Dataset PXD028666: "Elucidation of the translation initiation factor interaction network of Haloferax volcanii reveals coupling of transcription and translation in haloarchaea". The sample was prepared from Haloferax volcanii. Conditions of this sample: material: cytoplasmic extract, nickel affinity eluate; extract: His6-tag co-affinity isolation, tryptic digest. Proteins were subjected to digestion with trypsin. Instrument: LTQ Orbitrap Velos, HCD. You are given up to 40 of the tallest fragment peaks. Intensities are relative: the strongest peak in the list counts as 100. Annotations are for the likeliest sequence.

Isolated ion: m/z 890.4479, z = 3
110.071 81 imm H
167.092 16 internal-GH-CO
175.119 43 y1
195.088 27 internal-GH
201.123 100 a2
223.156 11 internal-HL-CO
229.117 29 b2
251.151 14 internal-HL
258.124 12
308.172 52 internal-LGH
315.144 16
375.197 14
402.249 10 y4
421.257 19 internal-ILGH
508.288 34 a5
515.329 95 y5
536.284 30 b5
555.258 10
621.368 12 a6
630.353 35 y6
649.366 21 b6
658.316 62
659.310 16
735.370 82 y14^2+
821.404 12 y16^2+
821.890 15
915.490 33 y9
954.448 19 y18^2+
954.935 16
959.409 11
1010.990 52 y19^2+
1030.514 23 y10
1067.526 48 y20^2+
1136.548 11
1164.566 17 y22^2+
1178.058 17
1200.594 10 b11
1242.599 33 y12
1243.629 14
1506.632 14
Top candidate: DILGHLLEHGDARPDDVADDIGVAR (prob. 99%)
Bonds covered: 14 of 24 | Protein: Winged helix-turn-helix transcriptional regulator (FQA18_15905, A0A558G7F8) | Position in protein: 81-105 | Species: Haloferax volcanii | Residues the ladder does not order: D1-I2, G4-H5, E8-H9, G10-D11, A12-R13, P14-D15, V17-D19, G22-A24
Likely also present: WAGVSGYVEGDPADAER, charge 2, m/z 889.90; its peaks: b2 258.12, b3 315.14, y3 375.20, y6 658.32, y9 959.41